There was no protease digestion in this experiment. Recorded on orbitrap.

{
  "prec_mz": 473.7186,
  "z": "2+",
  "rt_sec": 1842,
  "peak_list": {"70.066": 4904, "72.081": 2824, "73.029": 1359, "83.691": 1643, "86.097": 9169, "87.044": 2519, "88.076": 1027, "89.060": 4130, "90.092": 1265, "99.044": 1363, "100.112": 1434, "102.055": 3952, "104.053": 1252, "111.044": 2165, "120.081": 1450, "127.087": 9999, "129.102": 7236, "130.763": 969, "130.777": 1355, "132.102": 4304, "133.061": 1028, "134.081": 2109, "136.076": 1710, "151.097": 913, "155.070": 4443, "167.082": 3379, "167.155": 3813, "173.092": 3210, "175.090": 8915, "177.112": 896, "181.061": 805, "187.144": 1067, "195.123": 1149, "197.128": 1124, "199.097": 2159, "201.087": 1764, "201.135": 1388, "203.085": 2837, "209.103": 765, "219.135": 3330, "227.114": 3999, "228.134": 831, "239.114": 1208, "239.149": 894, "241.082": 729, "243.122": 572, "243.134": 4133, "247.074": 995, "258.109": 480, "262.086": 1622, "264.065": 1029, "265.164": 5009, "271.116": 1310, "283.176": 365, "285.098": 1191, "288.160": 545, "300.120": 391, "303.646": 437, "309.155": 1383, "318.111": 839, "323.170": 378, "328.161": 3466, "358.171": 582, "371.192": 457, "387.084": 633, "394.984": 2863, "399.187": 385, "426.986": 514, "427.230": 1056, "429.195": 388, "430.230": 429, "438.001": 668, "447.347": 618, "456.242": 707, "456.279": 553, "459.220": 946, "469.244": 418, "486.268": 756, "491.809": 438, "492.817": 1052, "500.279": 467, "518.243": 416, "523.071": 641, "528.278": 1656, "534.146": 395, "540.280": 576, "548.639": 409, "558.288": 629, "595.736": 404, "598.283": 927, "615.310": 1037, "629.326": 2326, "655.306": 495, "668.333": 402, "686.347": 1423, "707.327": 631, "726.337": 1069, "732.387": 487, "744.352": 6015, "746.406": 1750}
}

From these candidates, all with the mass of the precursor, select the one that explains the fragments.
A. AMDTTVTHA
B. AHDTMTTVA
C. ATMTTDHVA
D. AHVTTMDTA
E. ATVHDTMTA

A, sequence AMDTTVTHA. A count of matched b and y ions gives 9 for A, 2 for B, 2 for C, 2 for D and 2 for E.

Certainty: 99%
Peak assignments: 175.09 is a2+, 744.35 is y7+, 227.11 is y2+, 328.16 is y3+, 203.09 is b2+, 72.08 is imm V, 629.33 is y6+, 528.28 is y5+, 104.05 is imm M, 726.34 is y7-H2O+, 427.23 is y4+, 318.11 is b3+, 209.10 is y2-H2O+, 429.20 is b8++